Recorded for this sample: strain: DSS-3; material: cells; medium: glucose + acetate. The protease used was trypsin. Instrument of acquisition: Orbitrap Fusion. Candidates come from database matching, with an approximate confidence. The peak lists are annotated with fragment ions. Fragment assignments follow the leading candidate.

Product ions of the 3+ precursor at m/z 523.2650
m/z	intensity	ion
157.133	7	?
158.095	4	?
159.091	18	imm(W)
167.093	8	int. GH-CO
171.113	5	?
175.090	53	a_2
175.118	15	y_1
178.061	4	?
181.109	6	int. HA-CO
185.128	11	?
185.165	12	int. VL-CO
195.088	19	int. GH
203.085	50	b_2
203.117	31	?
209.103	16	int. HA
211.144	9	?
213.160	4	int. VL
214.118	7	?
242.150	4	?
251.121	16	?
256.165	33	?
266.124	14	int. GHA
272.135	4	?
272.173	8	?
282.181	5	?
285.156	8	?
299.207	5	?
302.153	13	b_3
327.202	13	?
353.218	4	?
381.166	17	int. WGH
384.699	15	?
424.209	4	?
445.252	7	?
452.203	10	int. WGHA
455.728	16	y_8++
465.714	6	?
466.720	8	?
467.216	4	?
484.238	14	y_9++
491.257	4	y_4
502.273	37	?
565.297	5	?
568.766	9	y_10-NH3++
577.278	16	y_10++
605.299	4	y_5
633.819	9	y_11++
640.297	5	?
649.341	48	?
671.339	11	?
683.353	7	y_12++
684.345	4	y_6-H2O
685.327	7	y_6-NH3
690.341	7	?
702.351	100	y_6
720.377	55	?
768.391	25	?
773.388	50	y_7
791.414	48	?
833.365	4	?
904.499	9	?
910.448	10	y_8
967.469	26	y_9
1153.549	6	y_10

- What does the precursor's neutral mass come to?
  1566.773 Da = 3 × (m/z − 1.00728).

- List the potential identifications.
  1. AMVLWGHAPNSQTR: near certain, 99%
Apparently also in the isolation window: AALAAFGGVNR, 2+, precursor 523.79. Ions: b_3 256.165, b_4 327.202, y_4 445.252, y_5 502.273, y_6 649.341, y_7 720.377, y_8 791.414, y_9 904.499